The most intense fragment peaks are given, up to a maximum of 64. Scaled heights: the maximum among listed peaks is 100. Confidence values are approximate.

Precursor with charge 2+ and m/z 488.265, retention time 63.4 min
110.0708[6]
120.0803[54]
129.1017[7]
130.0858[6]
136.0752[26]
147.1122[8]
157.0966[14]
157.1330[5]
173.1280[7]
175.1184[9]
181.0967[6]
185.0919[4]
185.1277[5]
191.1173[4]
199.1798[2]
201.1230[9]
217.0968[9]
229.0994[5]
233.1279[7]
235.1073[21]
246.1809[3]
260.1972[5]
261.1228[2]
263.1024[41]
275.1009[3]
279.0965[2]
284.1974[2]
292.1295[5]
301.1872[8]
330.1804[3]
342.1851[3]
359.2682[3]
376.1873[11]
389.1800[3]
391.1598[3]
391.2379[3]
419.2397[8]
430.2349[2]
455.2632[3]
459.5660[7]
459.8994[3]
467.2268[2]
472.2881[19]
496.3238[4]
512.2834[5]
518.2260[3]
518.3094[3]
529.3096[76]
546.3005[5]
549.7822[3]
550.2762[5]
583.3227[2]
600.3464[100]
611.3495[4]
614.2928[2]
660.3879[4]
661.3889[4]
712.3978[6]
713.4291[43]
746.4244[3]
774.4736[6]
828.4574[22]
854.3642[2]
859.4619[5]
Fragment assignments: 175.12: y(1), 472.29: y(4), 529.31: y(5), 600.35: y(6), 713.43: y(7), 828.46: y(8), 263.10: b(2), 376.19: b(3), 455.26: y(4)-NH3, 512.28: y(5)-NH3, 583.32: y(6)-NH3, 235.11: a(2), 157.10: int. PS-CO, 157.13: int. IA-CO, 173.13: int. SI-CO, 185.09: int. PS, 185.13: int. IA, 201.12: int. SI, 120.08: immonium F
Best hit: FDIAGPSIR
Est. probability: 0.99
Modifications: none | Intensity explained: 67% | Backbone bonds with an ion: 6 of 8 | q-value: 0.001 | Protein match: Non-selective voltage-gated ion channel VDAC1 (VDAC1, P21796) | Position in protein: 131-139 | Organism: Homo sapiens | Measured neutral mass: 974.515 Da | Peptide ends: one end was not made by the enzyme | Residues the ladder does not order: P6-I8

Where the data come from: Sample species: Homo sapiens. Experimental condition: material: retinal pigment epithelium, organelle-enriched fraction; clinical group: early AMD (Minnesota Grading System stage 2). Enzyme: trypsin. Data were collected on Orbitrap Fusion Lumos.